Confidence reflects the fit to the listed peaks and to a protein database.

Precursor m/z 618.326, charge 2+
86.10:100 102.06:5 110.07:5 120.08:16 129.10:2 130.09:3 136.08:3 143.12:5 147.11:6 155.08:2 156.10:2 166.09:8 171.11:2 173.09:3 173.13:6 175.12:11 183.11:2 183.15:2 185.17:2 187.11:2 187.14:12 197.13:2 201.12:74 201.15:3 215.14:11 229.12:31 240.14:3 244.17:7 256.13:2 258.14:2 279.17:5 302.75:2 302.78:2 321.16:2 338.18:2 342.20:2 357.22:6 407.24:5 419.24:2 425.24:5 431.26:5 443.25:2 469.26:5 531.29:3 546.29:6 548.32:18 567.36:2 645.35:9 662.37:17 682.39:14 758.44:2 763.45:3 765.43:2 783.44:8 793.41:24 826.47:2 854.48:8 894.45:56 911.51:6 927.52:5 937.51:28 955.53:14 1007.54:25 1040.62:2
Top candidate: DIITMNPLYR
Confidence in the match: confident, 99%
Could also be: -
Theoretical neutral mass: 1234.6380 Da | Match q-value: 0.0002 | From protein: Lon protease homolog, mitochondrial (Lon, Q7KUT2) | Location: 343-352 | Species: Drosophila melanogaster | Neutral mass: 1234.637 Da | Order not shown by the fragments: D1-I2, P7-L8
Marked peaks: 86.10 immonium L/I, 136.08 immonium Y, 175.12 y1, 187.14 internal-IT-CO, 197.13 internal-IT-H2O, 201.12 a2, 215.14 internal-IT, 229.12 b2, 321.16 y2-NH3, 338.18 y2, 342.20 b3, 425.24 b4-H2O, 443.25 b4, 531.29 y4-NH3, 548.32 y4, 662.37 y5, 793.41 y6, 894.45 y7, 1007.54 y8
Likely interfering peptide: GVHLVSIGAEEIVDGNLK (3+), giving 147.11 y1, 407.24 b4, 431.26 y4, 546.29 y5, 758.44 y7, 763.45 b8

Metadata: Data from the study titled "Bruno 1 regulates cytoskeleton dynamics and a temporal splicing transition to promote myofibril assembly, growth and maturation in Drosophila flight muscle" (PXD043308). Sample origin: Drosophila melanogaster. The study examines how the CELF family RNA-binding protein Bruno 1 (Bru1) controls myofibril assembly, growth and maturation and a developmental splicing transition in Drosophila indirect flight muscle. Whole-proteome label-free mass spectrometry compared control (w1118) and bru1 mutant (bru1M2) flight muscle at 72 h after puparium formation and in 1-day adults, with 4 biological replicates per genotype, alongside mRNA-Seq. Conditions of this sample: material: flight muscle. Protease for the digest: trypsin. Fragmentation by HCD; spectra measured on Q Exactive HF.